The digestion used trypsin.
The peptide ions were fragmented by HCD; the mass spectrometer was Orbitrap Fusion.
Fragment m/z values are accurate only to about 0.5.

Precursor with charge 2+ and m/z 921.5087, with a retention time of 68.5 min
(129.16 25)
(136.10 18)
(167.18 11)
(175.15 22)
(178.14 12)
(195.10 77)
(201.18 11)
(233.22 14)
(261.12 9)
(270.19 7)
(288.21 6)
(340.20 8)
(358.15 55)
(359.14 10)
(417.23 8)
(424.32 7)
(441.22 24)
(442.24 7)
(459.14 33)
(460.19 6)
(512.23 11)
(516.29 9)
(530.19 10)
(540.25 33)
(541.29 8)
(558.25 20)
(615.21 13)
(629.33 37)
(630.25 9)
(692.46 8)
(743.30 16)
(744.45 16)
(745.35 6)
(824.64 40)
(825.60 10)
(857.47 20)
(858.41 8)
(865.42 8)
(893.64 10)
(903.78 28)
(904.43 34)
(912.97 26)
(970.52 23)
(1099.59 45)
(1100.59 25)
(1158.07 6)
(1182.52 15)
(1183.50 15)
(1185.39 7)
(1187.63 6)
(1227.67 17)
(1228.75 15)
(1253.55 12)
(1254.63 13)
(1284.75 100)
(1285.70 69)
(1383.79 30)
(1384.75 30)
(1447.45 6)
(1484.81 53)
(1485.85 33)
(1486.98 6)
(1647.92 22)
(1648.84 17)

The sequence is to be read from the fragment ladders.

The neutral mass calculated from the precursor m/z 921.5087 and charge 2+ is 1841.003 Da.

The y series is read from the C-terminus and starts from water plus a proton (19.018):
y1 175.15: +156.13 = R
y3 417.23: +242.08 = maybe E + L/I, or K/Q + N; order not shown
y4 516.29: +99.06 = V
y5 629.33: +113.04 = L/I
y7 857.47: +228.14 = maybe D + L/I, or E + V, or M + P, or N + N; order not shown
y8 970.52: +113.05 = L/I
y9 1099.59: +129.07 = E
y10 1227.67: +128.08 = K/Q
y11 1284.75: +57.08 = G
y12 1383.79: +99.04 = V
y13 1484.81: +101.02 = T
y14 1647.92: +163.11 = Y
Difference between MH+ and the last y ion: 194.09 = maybe G + H, or P + P; order not shown

b ions in order from the N-terminus, measured from a proton (1.007):
b2 195.10: +194.09 = maybe G + H, or P + P; order not shown
b3 358.15: +163.05 = Y
b4 459.14: +100.99 = T
b5 558.25: +99.11 = V
b6 615.21: +56.96 = G
b7 743.30: +128.09 = K/Q

The steps fix [194.09 Da]YTVG(K/Q)EL[228.14 Da]LV[242.08 Da]R, where a mass stands for residues that they leave open. Mass does not tell L from I, so L stands for either.

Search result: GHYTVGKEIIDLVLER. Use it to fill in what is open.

The gap of 194.09 is GH, calculated 194.080.
The gap of 228.14 is ID, calculated 228.111.
The gap of 242.08 is LE, calculated 242.127.
Its calculated mass is 1841.005 Da, and the precursor gives 1841.003.

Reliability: 98%
Marked peaks:
175.15 → y1+
417.23 → y3+
516.29 → y4+
629.33 → y5+
857.47 → y7+
970.52 → y8+
1099.59 → y9+
1227.67 → y10+
1284.75 → y11+
1383.79 → y12+
692.46 → y12++
1484.81 → y13+
1647.92 → y14+
824.64 → y14++
195.10 → b2+
358.15 → b3+
459.14 → b4+
558.25 → b5+
615.21 → b6+
743.30 → b7+
340.20 → b3-H2O+
441.22 → b4-H2O+
540.25 → b5-H2O+
167.18 → a2+
530.19 → a5+
136.10 → imm Y
359.14 → b3+ isotope
442.24 → b4-H2O+ isotope
460.19 → b4+ isotope
541.29 → b5-H2O+ isotope
630.25 → y5+ isotope
858.41 → y7+ isotope
1100.59 → y9+ isotope
1228.75 → y10+ isotope
1285.70 → y11+ isotope
1384.75 → y12+ isotope
1485.85 → y13+ isotope
1648.84 → y14+ isotope